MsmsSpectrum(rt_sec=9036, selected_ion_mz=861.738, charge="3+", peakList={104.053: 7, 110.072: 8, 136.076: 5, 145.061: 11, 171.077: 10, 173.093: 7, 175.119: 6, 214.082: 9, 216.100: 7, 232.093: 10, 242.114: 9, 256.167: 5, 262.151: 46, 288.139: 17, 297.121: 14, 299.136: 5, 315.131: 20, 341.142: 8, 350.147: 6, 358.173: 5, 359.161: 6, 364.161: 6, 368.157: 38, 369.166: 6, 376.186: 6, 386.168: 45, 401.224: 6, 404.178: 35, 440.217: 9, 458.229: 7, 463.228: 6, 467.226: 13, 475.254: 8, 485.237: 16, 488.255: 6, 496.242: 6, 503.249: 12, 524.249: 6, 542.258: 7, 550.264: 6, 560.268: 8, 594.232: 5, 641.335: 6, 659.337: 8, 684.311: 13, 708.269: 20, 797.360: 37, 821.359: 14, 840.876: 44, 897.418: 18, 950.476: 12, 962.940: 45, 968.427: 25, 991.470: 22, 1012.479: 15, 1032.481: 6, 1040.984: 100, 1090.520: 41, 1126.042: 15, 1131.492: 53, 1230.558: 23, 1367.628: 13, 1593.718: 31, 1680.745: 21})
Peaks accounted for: y1 +R (175.12), y2 +S (262.15), y5 +C[Carbamidomethyl]GD (594.23), y6 +N (708.27), y7 +I (821.36), y8 +F (968.43), y9 +Y (1131.49), y10 +V (1230.56), y11 +H (1367.63), y11(2+) (684.31), y13 +PE (1593.72), y13(2+) (797.36), y14 +S (1680.75), y14(2+) (840.88), y15(2+) +I (897.42), y16(2+) +M (962.94), y17(2+) +V (1012.48), y18(2+) +G (1040.98), y19(2+) +V (1090.52), y20(2+) +A (1126.04), b2 +SG (145.06), b3 +S (232.09), b5 +TA (404.18), b6 +V (503.25), b7 +G (560.27), b8 +V (659.34), b3-H2O (214.08), b4-H2O (315.13), b5-H2O (386.17), b6-H2O (485.24), b7-H2O (542.26), a5 (376.19), a6 (475.25), int TA (173.09), int VGV (256.17), int GVM (288.14), int PEH (364.16), int GVMI (401.22), int PEHV (463.23), Imm-M (104.05), Imm-H (110.07), Imm-Y (136.08)
Candidates:
1) SGSTAVGVMISPEHVYFINC[Carbamidomethyl]GDSR [0.99]
Modified residues: carbamidomethylation on C20; Molecular formula: C110H171N31O37S2; Calculated mass: 2582.1894 Da; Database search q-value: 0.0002; Protein: Protein phosphatase 1B (PPM1B, A0A8V0ZE41); Taxon: Gallus gallus; Precursor neutral mass: 2582.192 Da; Residues whose order the peaks leave open: S1-G2, P12-E13, C20-D22

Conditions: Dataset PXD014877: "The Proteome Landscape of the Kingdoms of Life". The sample: organism: Gallus gallus; fraction: high-pH fraction 7. Protease for the digest: trypsin. The peptide ions were fragmented by HCD; the mass spectrometer was Q Exactive.